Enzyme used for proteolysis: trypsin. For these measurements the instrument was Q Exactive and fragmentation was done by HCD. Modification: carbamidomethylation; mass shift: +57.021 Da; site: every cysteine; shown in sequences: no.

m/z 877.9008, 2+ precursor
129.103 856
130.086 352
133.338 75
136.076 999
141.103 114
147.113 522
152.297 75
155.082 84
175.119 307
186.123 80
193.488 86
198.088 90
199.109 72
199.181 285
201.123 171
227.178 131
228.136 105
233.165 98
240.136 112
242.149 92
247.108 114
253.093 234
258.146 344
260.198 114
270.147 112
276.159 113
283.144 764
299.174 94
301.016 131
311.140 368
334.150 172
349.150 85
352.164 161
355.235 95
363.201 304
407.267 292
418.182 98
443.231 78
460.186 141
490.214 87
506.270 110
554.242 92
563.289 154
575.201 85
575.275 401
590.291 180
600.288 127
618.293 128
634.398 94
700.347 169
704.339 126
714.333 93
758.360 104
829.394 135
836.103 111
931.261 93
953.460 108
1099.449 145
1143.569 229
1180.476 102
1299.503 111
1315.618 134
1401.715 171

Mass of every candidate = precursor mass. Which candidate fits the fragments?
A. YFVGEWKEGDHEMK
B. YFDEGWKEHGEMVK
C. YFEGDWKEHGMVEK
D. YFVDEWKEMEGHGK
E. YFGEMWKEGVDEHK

Answer: C

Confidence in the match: 99%
Ion assignments:
ion	m/z
immonium Y	136.076
y1-H2O	129.103
a2	283.144
y1	147.113
b2	311.140
y1-NH3	130.086
y2-H2O	258.146
y9	1143.569
y6	700.347
y5	563.289
y7	829.394
y11	1315.618
y2	276.159
y4	506.270